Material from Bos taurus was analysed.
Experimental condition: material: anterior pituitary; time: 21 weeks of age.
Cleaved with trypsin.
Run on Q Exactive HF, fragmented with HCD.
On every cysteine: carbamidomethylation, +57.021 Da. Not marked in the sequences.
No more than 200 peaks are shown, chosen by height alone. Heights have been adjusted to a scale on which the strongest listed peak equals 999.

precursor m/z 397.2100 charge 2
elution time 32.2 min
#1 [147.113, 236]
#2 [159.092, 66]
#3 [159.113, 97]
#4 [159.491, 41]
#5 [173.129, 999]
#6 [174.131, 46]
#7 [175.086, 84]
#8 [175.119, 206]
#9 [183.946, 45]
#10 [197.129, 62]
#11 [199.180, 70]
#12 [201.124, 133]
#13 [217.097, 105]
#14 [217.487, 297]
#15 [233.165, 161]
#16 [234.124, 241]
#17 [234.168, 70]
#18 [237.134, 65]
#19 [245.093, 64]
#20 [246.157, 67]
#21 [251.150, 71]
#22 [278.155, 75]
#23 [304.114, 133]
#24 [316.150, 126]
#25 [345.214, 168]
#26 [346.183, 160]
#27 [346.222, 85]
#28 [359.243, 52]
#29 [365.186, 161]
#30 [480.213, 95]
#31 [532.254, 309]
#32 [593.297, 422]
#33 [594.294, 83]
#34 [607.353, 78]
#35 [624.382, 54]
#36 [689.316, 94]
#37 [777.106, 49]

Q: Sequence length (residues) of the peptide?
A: Peptide length = 7 residues.

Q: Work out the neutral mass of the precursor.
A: 792.405 Da = 2 × (m/z − 1.00728).

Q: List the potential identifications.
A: SIIDSMK
Chance of being right: 0.85
Alternative assignments: none

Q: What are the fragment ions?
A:
mz,ion
173.129,a2
593.297,y5
147.113,y1
365.186,y3
201.124,b2
316.150,internal IDS
480.213,y4
278.155,y2
174.131,a2 iso1

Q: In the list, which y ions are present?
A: y1, y2, y3, y4 and y5.

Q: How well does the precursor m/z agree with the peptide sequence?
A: The error is +0.4 ppm, given a calculated m/z of 397.2098.